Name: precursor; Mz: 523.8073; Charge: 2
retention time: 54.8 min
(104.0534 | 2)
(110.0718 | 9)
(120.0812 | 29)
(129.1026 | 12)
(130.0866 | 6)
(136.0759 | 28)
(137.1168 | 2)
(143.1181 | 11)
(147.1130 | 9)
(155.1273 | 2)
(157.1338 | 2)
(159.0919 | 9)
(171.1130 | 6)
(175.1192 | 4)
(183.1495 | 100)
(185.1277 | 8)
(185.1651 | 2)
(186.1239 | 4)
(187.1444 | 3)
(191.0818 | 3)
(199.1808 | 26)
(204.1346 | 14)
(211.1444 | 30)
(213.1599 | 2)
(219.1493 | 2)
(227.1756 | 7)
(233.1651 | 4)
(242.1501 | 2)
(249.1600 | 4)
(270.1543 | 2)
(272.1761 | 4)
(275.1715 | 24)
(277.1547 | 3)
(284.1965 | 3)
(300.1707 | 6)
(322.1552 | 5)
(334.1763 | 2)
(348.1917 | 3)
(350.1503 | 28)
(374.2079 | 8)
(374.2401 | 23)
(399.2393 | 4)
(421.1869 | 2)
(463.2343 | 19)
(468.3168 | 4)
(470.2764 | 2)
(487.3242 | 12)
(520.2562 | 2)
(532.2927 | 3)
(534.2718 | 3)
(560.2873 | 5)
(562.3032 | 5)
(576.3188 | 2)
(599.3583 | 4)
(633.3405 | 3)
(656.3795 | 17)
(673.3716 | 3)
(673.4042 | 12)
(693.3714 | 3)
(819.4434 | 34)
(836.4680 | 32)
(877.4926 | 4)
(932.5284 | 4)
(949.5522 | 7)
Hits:
1. PIYWIVAGK (confidence 99%)
Mods: none
Molecular formula: C53H79N11O11
Precursor error: +3.8 ppm
Source protein: Syndetin (VPS50, Q96JG6)
Location: 779-787
Neutral mass: 1045.600 Da
Fragment ions:
(104.0534 | 2) <?>
(110.0718 | 9) <?>
(120.0812 | 29) <?>
(129.1026 | 12) <y1-H2O+>
(130.0866 | 6) <y1-NH3+>
(136.0759 | 28) <imm Y>
(137.1168 | 2) <?>
(143.1181 | 11) <int(VA-CO)>
(147.1130 | 9) <y1+>
(155.1273 | 2) <?>
(157.1338 | 2) <?>
(159.0919 | 9) <imm W>
(171.1130 | 6) <int(VA)>
(175.1192 | 4) <?>
(183.1495 | 100) <a2+>
(185.1277 | 8) <?>
(185.1651 | 2) <int(IV-CO)>
(186.1239 | 4) <y2-H2O+>
(187.1444 | 3) <?>
(191.0818 | 3) <?>
(199.1808 | 26) <?>
(204.1346 | 14) <y2+>
(211.1444 | 30) <b2+>
(213.1599 | 2) <int(IV)>
(219.1493 | 2) <?>
(227.1756 | 7) <?>
(233.1651 | 4) <?>
(242.1501 | 2) <?>
(249.1600 | 4) <int(IY-CO)>
(270.1543 | 2) <?>
(272.1761 | 4) <int(WI-CO)>
(275.1715 | 24) <y3+>
(277.1547 | 3) <int(IY)>
(284.1965 | 3) <int(IVA)>
(300.1707 | 6) <int(WI)>
(322.1552 | 5) <int(YW-CO)>
(334.1763 | 2) <?>
(348.1917 | 3) <?>
(350.1503 | 28) <int(YW)>
(374.2079 | 8) <b3+>
(374.2401 | 23) <y4+>
(399.2393 | 4) <int(WIV)>
(421.1869 | 2) <?>
(463.2343 | 19) <int(IYW)>
(468.3168 | 4) <?>
(470.2764 | 2) <int(WIVA)>
(487.3242 | 12) <y5+>
(520.2562 | 2) <?>
(532.2927 | 3) <a4+>
(534.2718 | 3) <?>
(560.2873 | 5) <b4+>
(562.3032 | 5) <int(YWIV)>
(576.3188 | 2) <int(IYWI)>
(599.3583 | 4) <?>
(633.3405 | 3) <?>
(656.3795 | 17) <y6-NH3+>
(673.3716 | 3) <b5+>
(673.4042 | 12) <y6+>
(693.3714 | 3) <?>
(819.4434 | 34) <y7-NH3+>
(836.4680 | 32) <y7+>
(877.4926 | 4) <?>
(932.5284 | 4) <y8-NH3+>
(949.5522 | 7) <y8+>

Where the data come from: organism=Homo sapiens. Experimental condition: strain: HEK293; material: cells; method: SILAC labelling; fraction: 14. Cleavage enzyme: trypsin. How were the ions fragmented? By HCD.